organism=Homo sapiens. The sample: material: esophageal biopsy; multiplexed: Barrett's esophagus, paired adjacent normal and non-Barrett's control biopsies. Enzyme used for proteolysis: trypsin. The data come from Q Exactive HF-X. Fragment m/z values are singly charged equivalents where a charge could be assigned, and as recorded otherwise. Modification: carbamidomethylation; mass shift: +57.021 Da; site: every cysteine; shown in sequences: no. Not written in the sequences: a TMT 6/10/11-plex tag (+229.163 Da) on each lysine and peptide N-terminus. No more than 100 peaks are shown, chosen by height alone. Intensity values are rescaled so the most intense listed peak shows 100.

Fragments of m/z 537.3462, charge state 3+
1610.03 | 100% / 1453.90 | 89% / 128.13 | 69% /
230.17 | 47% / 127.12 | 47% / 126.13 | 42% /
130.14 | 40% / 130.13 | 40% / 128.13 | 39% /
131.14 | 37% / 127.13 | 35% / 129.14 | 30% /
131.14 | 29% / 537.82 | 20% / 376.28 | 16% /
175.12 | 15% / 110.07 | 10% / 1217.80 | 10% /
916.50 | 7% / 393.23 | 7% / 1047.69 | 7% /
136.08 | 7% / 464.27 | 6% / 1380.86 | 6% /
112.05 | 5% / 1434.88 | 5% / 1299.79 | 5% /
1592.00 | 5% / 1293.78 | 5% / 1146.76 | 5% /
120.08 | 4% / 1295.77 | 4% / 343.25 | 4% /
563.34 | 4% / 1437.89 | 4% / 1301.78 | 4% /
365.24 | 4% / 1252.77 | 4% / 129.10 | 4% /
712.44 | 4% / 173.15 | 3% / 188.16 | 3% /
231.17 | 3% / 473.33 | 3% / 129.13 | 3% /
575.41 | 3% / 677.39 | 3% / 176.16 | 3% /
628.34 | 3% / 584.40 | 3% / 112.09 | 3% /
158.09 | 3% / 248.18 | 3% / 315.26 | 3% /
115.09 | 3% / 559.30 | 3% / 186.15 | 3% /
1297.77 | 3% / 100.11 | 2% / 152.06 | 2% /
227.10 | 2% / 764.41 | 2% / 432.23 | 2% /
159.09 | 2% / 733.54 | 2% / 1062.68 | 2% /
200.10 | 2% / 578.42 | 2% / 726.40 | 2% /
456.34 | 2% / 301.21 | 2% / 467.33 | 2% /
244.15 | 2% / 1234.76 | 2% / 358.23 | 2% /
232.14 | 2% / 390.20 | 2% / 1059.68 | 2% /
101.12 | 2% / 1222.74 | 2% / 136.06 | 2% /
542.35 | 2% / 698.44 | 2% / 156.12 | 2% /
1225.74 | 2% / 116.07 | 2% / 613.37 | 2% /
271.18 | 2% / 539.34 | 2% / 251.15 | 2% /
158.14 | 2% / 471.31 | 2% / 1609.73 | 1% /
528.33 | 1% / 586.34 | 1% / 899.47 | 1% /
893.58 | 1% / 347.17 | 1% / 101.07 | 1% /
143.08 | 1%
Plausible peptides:
#1 YAVNSIKK (good)
PTMs: only the fixed ones
Formula: C66[13C]12H131N14[15N]3O18
Mass error: -0.2 ppm
Share of listed intensity explained: 67%
From protein: Hepatocyte growth factor-regulated tyrosine kinase substrate (HGS, O14964)
Residues: 44-51
Species: Homo sapiens
Order not fixed by the main ion series: none
Assignments:
126.13	reporter
127.12	reporter
127.13	reporter
128.13	reporter
128.13	reporter
129.13	reporter
129.14	reporter
130.13	reporter
130.14	reporter
131.14	reporter
131.14	reporter
136.08	immonium Y
230.17	tag ion
231.17	tag ion 13C
365.24	a1
376.28	y1
393.23	b1
464.27	b2
467.33	y4++
563.34	b3
677.39	b4
733.54	y2
764.41	b5
1047.69	y5
1146.76	y6
1217.80	y7
1234.76	b7
1610.03	prec